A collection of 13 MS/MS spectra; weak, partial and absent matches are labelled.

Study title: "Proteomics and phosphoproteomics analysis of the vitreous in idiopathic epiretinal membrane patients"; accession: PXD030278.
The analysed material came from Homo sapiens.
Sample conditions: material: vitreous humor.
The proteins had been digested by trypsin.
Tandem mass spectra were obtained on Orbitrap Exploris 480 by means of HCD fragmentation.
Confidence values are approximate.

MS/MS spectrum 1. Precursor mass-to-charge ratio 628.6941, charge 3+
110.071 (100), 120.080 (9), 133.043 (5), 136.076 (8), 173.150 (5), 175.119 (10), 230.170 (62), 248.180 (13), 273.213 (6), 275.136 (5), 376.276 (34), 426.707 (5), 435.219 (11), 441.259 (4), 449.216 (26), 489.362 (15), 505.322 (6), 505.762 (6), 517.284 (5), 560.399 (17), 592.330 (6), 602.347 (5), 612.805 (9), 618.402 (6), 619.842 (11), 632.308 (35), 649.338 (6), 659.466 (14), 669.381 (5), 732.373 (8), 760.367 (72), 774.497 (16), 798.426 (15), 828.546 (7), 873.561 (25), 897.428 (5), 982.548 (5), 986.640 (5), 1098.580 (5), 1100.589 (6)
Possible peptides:
- (+229.16)-DATDQHIVDVALK(+229.16) at M+1: 99%
Marked peaks: 110.071 Imm-H | 230.170 intact tag | 376.276 y1 | 449.216 b6²⁺ | 489.362 y2 | 505.762 b7²⁺ | 517.284 b3 | 560.399 y3 | 612.805 b9²⁺ | 632.308 b4 | 659.466 y4 | 732.373 a5 | 760.367 b5 | 774.497 y5 | 873.561 y6 | 897.428 b6 | 986.640 y7

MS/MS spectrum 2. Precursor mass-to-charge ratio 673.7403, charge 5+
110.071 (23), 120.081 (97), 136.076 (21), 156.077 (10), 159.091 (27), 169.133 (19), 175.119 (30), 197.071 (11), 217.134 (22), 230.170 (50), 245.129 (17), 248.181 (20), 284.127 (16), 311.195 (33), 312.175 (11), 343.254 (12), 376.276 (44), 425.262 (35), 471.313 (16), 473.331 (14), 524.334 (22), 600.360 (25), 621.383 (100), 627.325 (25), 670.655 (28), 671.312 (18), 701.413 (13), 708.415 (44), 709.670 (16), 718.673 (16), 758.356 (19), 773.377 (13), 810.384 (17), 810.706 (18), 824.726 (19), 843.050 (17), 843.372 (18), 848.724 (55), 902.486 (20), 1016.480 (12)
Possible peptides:
- (+229.16)-LQETSNWLLSQQQADGSFQDPC(+57.02)PVLDR at M+3: 40%
- none of these: 60%
Marked peaks: 120.081 Imm-F | 159.091 Imm-W | 175.119 y1 | 230.170 intact tag | 343.254 b1 | 471.313 b2 | 600.360 b3 | 701.413 b4 | 902.486 b6

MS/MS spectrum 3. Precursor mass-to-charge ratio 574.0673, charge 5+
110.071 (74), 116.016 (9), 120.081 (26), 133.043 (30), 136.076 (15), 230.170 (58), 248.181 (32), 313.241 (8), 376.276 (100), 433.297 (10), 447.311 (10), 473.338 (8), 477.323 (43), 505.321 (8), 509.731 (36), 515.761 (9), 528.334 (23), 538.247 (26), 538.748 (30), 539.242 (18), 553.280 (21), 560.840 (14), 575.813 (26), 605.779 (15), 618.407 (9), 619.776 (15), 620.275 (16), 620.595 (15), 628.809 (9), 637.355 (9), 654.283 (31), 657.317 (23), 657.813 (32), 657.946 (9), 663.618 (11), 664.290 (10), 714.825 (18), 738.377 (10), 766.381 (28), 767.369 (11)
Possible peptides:
- (+229.16)-ATFGC(+57.02)HDGYSLDGPEEIEC(+57.02)TK(+229.16) with a sodium ion in place of a proton (+21.982 Da); the site is not settled: 90%
Marked peaks: 110.071 Imm-H | 120.081 Imm-F | 133.043 Imm-C(cam) | 136.076 Imm-Y | 230.170 intact tag | 376.276 y1 | 477.323 y2 | 509.731 b7²⁺ | 515.761 y6²⁺ | 538.247 b8²⁺ | 538.748 b8²⁺ isotope | 619.776 b9²⁺ | 620.275 b9²⁺ isotope | 628.809 y8²⁺ | 637.355 y3 | 654.283 b10-H2O²⁺ | 657.317 y9²⁺ | 657.813 y9²⁺ isotope | 714.825 y10²⁺ | 738.377 a5 | 766.381 b5

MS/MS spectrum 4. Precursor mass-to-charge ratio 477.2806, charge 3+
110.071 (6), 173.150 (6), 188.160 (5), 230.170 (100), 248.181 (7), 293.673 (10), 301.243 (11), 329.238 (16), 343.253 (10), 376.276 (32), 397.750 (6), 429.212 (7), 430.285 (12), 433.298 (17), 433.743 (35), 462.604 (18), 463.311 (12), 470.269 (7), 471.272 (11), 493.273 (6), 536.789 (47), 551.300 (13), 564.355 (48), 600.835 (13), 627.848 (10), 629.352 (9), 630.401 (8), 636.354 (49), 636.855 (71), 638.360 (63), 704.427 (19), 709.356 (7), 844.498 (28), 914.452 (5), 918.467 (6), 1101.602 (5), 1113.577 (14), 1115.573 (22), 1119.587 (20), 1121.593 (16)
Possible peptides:
- (+229.16)-VTISVDTSK(+229.16) with a sodium ion in place of a proton (+21.982 Da) (unlocalised): 90%
Marked peaks: 230.170 intact tag | 301.243 a1 | 329.238 b1 | 376.276 y1 | 430.285 b2 | 463.311 y2 | 471.272 parent-H2O³⁺ | 551.300 y8²⁺ | 564.355 y3 | 630.401 b4 | 1101.602 y8

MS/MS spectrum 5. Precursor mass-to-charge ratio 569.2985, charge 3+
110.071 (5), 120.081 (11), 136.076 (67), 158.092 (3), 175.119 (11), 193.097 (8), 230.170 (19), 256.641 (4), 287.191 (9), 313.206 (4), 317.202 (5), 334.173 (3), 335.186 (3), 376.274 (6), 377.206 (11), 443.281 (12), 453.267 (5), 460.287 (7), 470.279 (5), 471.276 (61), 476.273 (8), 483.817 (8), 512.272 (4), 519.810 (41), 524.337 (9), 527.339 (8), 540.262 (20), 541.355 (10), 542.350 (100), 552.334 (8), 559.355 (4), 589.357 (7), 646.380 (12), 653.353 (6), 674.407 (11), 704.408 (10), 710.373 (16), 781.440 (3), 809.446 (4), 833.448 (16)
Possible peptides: unknown

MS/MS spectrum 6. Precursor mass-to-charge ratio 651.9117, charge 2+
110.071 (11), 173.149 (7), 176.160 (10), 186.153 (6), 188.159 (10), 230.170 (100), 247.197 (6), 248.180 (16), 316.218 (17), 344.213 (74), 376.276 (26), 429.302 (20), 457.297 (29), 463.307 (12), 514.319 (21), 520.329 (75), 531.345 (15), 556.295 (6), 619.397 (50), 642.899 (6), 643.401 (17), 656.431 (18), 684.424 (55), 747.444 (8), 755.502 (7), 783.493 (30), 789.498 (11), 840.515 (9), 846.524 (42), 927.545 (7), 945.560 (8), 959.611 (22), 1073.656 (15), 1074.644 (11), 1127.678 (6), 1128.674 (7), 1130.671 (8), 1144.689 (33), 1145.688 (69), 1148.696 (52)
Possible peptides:
- (+229.16)-NLGK(+42.01)VGSK(+229.16): 90%
Marked peaks: 230.170 intact tag | 316.218 a1 | 344.213 b1 | 376.276 y1 | 429.302 a2 | 457.297 b2 | 463.307 y2 | 514.319 b3 | 520.329 y3 | 619.397 y4 | 642.899 parent-H2O²⁺ | 643.401 parent-NH3²⁺ | 656.431 a4 | 684.424 b4 | 755.502 a5 | 783.493 b5 | 789.498 y5 | 840.515 b6 | 846.524 y6 | 927.545 b7 | 959.611 y7

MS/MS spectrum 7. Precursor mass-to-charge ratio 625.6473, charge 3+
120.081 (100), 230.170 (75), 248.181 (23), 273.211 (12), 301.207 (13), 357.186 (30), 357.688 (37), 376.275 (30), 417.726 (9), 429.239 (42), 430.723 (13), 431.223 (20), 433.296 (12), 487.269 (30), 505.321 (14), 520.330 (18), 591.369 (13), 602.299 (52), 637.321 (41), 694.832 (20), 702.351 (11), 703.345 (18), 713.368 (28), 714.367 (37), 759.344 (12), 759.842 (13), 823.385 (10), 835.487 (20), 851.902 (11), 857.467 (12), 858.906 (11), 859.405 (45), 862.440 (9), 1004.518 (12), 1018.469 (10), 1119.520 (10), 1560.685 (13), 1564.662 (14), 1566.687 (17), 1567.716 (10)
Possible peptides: unidentified

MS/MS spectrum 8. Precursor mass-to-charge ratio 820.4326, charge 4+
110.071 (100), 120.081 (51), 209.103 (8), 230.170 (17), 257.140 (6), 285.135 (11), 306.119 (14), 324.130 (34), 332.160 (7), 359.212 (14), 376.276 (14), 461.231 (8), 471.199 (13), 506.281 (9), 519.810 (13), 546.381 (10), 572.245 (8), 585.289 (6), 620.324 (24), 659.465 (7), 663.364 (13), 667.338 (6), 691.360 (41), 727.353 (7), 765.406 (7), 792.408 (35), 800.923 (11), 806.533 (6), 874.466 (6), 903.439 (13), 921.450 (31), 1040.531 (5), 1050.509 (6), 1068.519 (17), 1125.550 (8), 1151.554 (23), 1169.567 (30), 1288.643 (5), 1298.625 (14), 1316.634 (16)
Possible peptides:
- (+229.16)-LVRPEVDVMC(+57.02)TAFHDNEETFLK(+42.01)K(+229.16): 40%
- none of these: 60%
Marked peaks: 110.071 Imm-H | 120.081 Imm-F | 230.170 intact tag | 257.140 int(FH-CO) | 285.135 int(FH) | 376.276 y1 | 471.199 int(AFHD) | 519.810 b7²⁺ | 546.381 y2 | 659.465 y3 | 667.338 b15³⁺ | 765.406 b11²⁺ | 792.408 b12-NH3²⁺ | 800.923 b12²⁺ | 806.533 y4 | 874.466 b13²⁺

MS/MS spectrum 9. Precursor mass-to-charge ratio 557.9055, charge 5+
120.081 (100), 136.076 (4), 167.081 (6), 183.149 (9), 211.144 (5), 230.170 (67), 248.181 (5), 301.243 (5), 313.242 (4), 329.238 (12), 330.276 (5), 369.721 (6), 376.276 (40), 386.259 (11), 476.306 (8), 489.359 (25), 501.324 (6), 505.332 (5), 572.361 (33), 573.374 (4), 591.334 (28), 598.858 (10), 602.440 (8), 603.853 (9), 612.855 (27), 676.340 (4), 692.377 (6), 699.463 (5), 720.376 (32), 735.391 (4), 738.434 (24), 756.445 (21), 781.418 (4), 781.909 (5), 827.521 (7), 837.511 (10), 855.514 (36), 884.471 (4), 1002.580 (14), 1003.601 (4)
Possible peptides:
- (+229.16)-VFDEFK(+229.16)PLVEEPQNLIK(+229.16) with an iron(III) ion in place of three protons (+52.911 Da); the site is not settled: 90%
Marked peaks: 120.081 Imm-F | 183.149 int(PL-CO) | 211.144 int(PL) | 230.170 intact tag | 301.243 a1 | 329.238 b1 | 376.276 y1 | 476.306 b2 | 489.359 y2 | 505.332 int(FK(+229.16)) | 591.334 b3 | 602.440 y3 | 603.853 b6-H2O²⁺ | 612.855 b6²⁺ | 676.340 y9²⁺ | 692.377 a4 | 699.463 y4-NH3 | 720.376 b4 | 827.521 y5-NH3

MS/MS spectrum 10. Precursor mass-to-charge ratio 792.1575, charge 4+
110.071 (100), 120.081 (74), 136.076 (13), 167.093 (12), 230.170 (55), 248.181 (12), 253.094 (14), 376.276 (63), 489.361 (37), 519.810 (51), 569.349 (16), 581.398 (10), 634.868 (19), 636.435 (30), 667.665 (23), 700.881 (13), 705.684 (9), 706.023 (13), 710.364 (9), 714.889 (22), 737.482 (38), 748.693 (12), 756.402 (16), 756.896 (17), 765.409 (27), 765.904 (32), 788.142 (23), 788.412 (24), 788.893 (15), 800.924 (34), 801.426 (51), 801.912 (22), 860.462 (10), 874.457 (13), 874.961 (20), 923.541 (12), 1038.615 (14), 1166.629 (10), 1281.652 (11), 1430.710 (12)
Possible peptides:
- (+229.16)-LVRPEVDVMC(+57.02)TAFHDNEE(+57.02)TFLK(+229.16): 70%
- none of these: 30%
Marked peaks: 110.071 Imm-H | 120.081 Imm-F | 230.170 intact tag | 253.094 int(HD) | 376.276 y1 | 489.361 y2 | 519.810 b7²⁺ | 569.349 b8²⁺ | 581.398 b3-NH3 | 634.868 b9²⁺ | 636.435 y3 | 714.889 b10²⁺ | 737.482 y4 | 756.402 b11-H2O²⁺ | 756.896 b11-NH3²⁺ | 765.409 b11²⁺ | 765.904 b11²⁺ isotope | 800.924 b12²⁺ | 801.426 b12²⁺ isotope | 874.457 b13²⁺ | 874.961 b13²⁺ isotope | 923.541 y5 | 1038.615 b7 | 1166.629 y7 | 1281.652 y8

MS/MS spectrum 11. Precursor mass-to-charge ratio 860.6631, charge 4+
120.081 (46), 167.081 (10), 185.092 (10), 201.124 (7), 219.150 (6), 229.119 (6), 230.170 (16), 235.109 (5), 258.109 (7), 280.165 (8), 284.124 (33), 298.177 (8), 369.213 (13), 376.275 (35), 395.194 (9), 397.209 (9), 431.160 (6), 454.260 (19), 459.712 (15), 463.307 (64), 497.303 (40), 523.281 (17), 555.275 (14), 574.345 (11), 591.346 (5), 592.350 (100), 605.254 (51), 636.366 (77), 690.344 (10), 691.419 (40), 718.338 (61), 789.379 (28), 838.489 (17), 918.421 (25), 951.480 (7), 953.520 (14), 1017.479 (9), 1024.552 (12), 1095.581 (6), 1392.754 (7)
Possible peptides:
- (+229.16)-SHC(+47.98)IAEVENDEM(+15.99)PADLPSLAADFVESK(+229.16): 65%
- (+229.16)-SHC(+47.98)IAEVENDEMP(+15.99)ADLPSLAADFVESK(+229.16): 20%
- none of these: 15%
Marked peaks (best match): 120.081 Imm-F | 167.081 int(PS-H2O) | 185.092 int(PS) | 201.124 int(SL) | 229.119 int(EV) | 230.170 intact tag | 258.109 int(AAD) | 280.165 int(LPS-H2O) | 284.124 int(PAD) | 298.177 int(LPS) | 369.213 int(PSLA) | 376.275 y1 | 395.194 b5²⁺ | 397.209 int(PADL) | 431.160 int(M(+15.99)PAD) | 454.260 b2 | 459.712 b6²⁺ | 463.307 y2 | 555.275 int(PSLAAD) | 574.345 y3-H2O | 592.350 y3 | 605.254 b3 | 690.344 a4 | 691.419 y4 | 718.338 b4 | 789.379 b5 | 838.489 y5 | 918.421 b6 | 953.520 y6 | 1017.479 b7 | 1024.552 y7 | 1095.581 y8 | 1392.754 y11

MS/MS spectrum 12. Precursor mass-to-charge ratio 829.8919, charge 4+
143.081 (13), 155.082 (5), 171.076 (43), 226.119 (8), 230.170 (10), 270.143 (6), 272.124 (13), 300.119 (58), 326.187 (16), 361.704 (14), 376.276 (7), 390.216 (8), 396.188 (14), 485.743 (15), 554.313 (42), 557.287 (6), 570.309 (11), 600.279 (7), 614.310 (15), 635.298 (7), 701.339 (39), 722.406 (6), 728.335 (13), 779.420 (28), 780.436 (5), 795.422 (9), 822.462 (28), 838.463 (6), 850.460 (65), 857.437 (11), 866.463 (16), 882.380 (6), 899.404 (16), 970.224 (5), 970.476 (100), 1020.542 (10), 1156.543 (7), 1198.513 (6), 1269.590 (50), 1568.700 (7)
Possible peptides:
- (+229.16)-GPP(+15.99)GPAGAP(+15.99)GPQGFQGNP(+15.99)GEP(+15.99)GEP(+15.99)GVSGPMGPR: 35%
- none of these: 65%
Marked peaks: 143.081 int(P(+15.99)G-CO) | 155.082 int(GP) | 171.076 int(P(+15.99)G) | 226.119 int(PQ) | 230.170 intact tag | 270.143 int(P(+15.99)GV) | 300.119 int(P(+15.99)GE) | 396.188 int(P(+15.99)GPQ) | 485.743 y10²⁺ | 554.313 b4 | 557.287 y5 | 600.279 int(P(+15.99)GPQGF) | 614.310 y6 | 635.298 y13²⁺ | 701.339 y7 | 722.406 b6 | 728.335 y15²⁺ | 779.420 b7 | 822.462 a8 | 850.460 b8 | 857.437 y9 | 970.476 y10 | 1020.542 b10 | 1156.543 y12 | 1269.590 y13 | 1568.700 y16

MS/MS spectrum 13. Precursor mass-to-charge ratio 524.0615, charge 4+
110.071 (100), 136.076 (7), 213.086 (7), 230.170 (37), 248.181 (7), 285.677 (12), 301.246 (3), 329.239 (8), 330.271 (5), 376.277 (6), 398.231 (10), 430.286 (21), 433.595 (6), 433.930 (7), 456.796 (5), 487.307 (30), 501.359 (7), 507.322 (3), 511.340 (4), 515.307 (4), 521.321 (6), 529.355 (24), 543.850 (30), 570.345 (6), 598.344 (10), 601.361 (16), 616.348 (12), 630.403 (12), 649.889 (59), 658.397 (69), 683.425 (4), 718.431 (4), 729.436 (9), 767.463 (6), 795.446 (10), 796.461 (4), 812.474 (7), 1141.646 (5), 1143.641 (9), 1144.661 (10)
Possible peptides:
- (+229.16)-VTVEHPDK(+229.16)LEE(-18.01)K(+229.16): 80%
- (+229.16)-VTVEHPDK(+229.16)LE(-18.01)EK(+229.16): 5%
Marked peaks (best match): 110.071 Imm-H | 213.086 int(PD) | 230.170 intact tag | 301.246 a1 | 329.239 b1 | 376.277 y1 | 398.231 b5²⁺ | 430.286 b2 | 433.595 y7³⁺ | 433.930 y7³⁺ isotope | 487.307 y2 | 501.359 a3 | 511.340 b3-H2O | 529.355 b3 | 543.850 y5²⁺ | 570.345 int(PDK(+229.16)) | 598.344 y3-H2O | 601.361 y6²⁺ | 616.348 y3 | 630.403 a4 | 649.889 y7²⁺ | 658.397 b4 | 683.425 int(PDK(+229.16)L) | 729.436 y4 | 767.463 a5 | 795.446 b5 | 812.474 int(PDK(+229.16)LE)